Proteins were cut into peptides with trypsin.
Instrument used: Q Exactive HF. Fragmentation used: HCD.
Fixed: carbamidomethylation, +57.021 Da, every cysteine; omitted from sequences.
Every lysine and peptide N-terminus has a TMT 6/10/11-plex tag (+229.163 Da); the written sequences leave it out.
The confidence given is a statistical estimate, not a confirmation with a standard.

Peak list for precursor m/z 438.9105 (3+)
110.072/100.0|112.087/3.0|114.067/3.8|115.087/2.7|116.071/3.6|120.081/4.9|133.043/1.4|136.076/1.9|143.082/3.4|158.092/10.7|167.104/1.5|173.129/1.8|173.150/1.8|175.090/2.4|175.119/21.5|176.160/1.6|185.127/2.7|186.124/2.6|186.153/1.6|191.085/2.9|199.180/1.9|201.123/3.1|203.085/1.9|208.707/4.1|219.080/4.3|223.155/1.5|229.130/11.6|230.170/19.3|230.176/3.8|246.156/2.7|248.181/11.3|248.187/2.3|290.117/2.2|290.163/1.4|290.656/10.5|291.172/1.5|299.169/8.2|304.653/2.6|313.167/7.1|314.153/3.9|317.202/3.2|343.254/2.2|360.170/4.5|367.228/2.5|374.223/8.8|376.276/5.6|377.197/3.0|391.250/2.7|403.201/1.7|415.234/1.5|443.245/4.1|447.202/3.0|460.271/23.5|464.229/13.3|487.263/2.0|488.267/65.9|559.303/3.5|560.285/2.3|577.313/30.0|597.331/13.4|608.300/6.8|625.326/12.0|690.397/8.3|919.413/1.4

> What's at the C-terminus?
R (arginine).

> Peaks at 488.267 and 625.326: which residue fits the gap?
Gap 137.059: histidine (H), residue mass 137.059.

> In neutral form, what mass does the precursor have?
It comes to 1313.710 Da, via (m/z − 1.00728) × 3.

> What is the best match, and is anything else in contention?
SGNHILSMAR
Confidence: 0.99

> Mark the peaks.
| m/z | ion |
|---|---|
| 110.072 | H immonium |
| 112.087 | R-NH3 immonium |
| 158.092 | y1-NH3 |
| 173.129 | internal LS-CO |
| 175.090 | internal MA-CO |
| 175.119 | y1 |
| 191.085 | internal SM-CO |
| 201.123 | internal LS |
| 203.085 | internal MA |
| 219.080 | internal SM |
| 229.130 | y2-NH3 |
| 230.170 | whole tag |
| 246.156 | y2 |
| 290.117 | internal SMA |
| 304.653 | b4-NH3²⁺ |
| 313.167 | b4²⁺ |
| 317.202 | b1 |
| 360.170 | y3-NH3 |
| 374.223 | b2 |
| 377.197 | y3 |
| 403.201 | internal LSMA |
| 447.202 | y4-NH3 |
| 460.271 | a3 |
| 464.229 | y4 |
| 488.267 | b3 |
| 559.303 | y5-H2O |
| 560.285 | y5-NH3 |
| 577.313 | y5 |
| 597.331 | a4 |
| 608.300 | b4-NH3 |
| 625.326 | b4 |
| 690.397 | y6 |